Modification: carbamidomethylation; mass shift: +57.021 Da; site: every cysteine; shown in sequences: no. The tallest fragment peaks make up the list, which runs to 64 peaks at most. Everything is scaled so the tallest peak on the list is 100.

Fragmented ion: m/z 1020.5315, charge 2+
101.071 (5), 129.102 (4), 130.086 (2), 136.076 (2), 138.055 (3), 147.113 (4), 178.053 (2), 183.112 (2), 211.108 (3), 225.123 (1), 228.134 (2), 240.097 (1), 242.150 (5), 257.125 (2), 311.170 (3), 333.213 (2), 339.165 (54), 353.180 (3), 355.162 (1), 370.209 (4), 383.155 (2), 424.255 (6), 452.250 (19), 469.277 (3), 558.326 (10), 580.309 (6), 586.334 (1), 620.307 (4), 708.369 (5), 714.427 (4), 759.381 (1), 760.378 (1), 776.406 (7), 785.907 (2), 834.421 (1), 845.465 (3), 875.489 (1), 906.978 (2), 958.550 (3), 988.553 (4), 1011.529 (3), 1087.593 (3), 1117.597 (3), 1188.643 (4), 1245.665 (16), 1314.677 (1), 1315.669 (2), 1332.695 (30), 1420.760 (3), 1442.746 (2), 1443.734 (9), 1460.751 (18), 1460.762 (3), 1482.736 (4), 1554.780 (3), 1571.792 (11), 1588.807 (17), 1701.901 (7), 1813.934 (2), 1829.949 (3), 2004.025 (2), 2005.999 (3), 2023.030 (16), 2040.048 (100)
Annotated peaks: precursor at 2040.048 | b3-H2O at 339.165 | b4-H2O at 452.250 | y6 at 558.326 | b5-H2O at 580.309 | imm. Q at 101.071 | b6-H2O at 708.369 | y1 at 147.113 | y1-H2O at 129.102 | b13 at 1482.736 | int. QLQ at 370.209 | precursor-H2O++ at 1011.529 | b2-H2O at 211.108 | int. VQLQ at 469.277 | y1-NH3 at 130.086 | y15++ at 785.907 | y13 isotope at 1315.669 | y14 at 1442.746 | y3 at 333.213 | y13 at 1314.677
Likeliest peptide: EVQLQQSGP[+15.9949]ELEKPGASVK
Chance of being right: 0.35

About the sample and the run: Organism of origin: Mus musculus. Recorded for this sample: material: testis; genotype: wild type; treatment: anti-DNALI1 immunoprecipitation; extract: anti-DNALI1 immunoprecipitate; method: Orbitrap Fusion HCD DDA. The digestion used trypsin. Peaks come from MaxQuant's processed lists, in which most multiply charged fragments are given as 1+.